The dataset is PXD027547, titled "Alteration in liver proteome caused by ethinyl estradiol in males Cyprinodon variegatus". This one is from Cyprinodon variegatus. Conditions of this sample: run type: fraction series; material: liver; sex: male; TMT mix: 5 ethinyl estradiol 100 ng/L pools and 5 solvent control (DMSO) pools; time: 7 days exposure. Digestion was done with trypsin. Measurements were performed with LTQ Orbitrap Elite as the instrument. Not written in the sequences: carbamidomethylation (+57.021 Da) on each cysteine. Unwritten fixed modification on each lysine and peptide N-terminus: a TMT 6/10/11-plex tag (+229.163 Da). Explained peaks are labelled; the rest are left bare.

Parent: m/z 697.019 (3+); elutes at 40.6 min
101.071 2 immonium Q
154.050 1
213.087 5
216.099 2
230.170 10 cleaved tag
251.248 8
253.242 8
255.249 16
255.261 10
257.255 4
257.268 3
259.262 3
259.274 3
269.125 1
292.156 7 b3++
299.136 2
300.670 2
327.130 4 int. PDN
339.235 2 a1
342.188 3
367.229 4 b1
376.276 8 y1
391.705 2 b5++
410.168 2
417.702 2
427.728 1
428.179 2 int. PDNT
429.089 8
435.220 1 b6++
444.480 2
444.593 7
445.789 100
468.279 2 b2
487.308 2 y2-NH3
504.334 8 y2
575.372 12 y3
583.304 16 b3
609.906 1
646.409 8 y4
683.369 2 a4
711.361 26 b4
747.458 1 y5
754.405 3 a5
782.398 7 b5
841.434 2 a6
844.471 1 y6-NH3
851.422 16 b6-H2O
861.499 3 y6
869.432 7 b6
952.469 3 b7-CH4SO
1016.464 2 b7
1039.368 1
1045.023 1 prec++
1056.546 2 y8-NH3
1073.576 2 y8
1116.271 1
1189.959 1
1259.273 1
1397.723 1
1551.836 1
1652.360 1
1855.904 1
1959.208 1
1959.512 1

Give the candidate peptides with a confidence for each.
#1 HTDQASM(ox)PDNTAAQK	99%